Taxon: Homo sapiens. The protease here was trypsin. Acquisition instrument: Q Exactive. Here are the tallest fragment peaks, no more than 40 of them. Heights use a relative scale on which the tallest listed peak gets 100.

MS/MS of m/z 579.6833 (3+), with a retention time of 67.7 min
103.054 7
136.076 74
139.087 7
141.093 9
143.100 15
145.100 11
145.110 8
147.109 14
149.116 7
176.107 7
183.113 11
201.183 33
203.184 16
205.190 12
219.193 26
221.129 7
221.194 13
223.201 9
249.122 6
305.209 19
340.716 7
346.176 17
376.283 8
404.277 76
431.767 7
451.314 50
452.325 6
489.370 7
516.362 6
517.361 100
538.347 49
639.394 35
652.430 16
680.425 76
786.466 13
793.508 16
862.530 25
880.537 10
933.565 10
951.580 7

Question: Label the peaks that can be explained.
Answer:
451.314: y1 +K(+304.21)
538.347: y2 +S
639.394: y3 +T
786.466: y4 +F
404.277: b1 +(+304.21)-V
517.361: b2 +L
680.425: b3 +Y
793.508: b4 +L
880.537: b5 +S
951.580: b6 +A
862.530: b5-H2O
933.565: b6-H2O
376.283: a1
489.370: a2
652.430: a3
221.129: internal FT-CO
249.122: internal FT
136.076: imm(Y)
305.209: cleaved tag

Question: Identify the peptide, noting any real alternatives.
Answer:
- (+304.21)-VLYLSAFTSK(+304.21) [0.99]

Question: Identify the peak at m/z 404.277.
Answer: The signal at m/z 404.277 is annotated b1: the first residue (V), charge 1+.